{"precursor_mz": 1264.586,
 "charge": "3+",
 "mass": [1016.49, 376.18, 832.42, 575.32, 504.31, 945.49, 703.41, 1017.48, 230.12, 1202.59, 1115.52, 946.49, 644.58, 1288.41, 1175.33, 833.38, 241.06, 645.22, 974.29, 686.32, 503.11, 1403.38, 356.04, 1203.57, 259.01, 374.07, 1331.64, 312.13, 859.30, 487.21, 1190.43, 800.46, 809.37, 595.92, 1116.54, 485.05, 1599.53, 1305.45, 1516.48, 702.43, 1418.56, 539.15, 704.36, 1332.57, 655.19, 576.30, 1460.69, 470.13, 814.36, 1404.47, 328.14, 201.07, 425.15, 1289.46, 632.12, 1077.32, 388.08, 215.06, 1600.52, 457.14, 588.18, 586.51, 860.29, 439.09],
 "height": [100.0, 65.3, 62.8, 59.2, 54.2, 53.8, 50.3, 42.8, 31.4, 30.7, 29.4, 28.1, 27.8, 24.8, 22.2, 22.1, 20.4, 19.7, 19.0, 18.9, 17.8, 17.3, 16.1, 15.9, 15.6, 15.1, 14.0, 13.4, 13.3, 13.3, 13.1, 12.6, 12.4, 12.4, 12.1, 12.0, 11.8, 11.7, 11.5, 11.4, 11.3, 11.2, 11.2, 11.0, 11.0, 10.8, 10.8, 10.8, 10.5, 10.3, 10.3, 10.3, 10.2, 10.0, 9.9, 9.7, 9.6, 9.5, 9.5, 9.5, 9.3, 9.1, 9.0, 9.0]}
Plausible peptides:
#1 [+229.1629]-GS[+79.9663]NSGM[+15.9949]DSNIDLTIVEDEEEESVALEQAQK[+229.1629] - 60%
#2 [+229.1629]-GSNS[+79.9663]GM[+15.9949]DSNIDLTIVEDEEEESVALEQAQK[+229.1629] - 35%
Localization is not certain.
Source protein: Caveolae-associated protein 2 (CAVIN2, O95810); Position in protein: 363-392; Observed mass: 3790.736 Da
Explained peaks (top candidate): 1016.49 [y7]; 376.18 [y1]; 832.42 [y5]; 575.32 [y3]; 504.31 [y2]; 945.49 [y6]; 703.41 [y4]; 1017.48 [y7 isotope]; 1202.59 [y9]; 1115.52 [y8]; 946.49 [y6 isotope]; 1288.41 [b10]; 1175.33 [b9]; 833.38 [y5 isotope]; 974.29 [b7]; 686.32 [y4-NH3]; 1403.38 [b11]; 356.04 [b2-H3PO4]; 1203.57 [y9 isotope]; 1331.64 [y10]; 859.30 [b6]; 487.21 [y2-NH3]; 1190.43 [b10-H3PO4]; 809.37 [b13^2+]; 1116.54 [y8 isotope]; 1599.53 [b13-H2O]; 1305.45 [b11-H3PO4]; 1516.48 [b12]; 1418.56 [b12-H3PO4]; 704.36 [y4 isotope]; 1332.57 [y10 isotope]; 655.19 [b4]; 576.30 [y3 isotope]; 1460.69 [y11]; 470.13 [b3-H3PO4]; 814.36 [y5-H2O]; 1404.47 [b11 isotope]; 1289.46 [b10 isotope]; 1077.32 [b9-H3PO4]; 860.29 [b6 isotope]

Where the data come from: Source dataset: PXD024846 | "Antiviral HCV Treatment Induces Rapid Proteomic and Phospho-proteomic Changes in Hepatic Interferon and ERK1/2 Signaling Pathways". Taxonomy: Homo sapiens. The study asks how the liver proteome and phosphoproteome change when chronic hepatitis C is treated with direct-acting antivirals. Paired liver biopsies from 8 patients, taken before and immediately after treatment, were TMT-labelled and analysed for global proteins and phosphopeptides. Sample details: material: liver biopsy; clinical group: chronic hepatitis C virus infection; treatment: before and after direct-acting antiviral therapy mixed in TMT plex. Measured on Orbitrap Fusion. The fragment scans are low resolution (about ±0.5 m/z).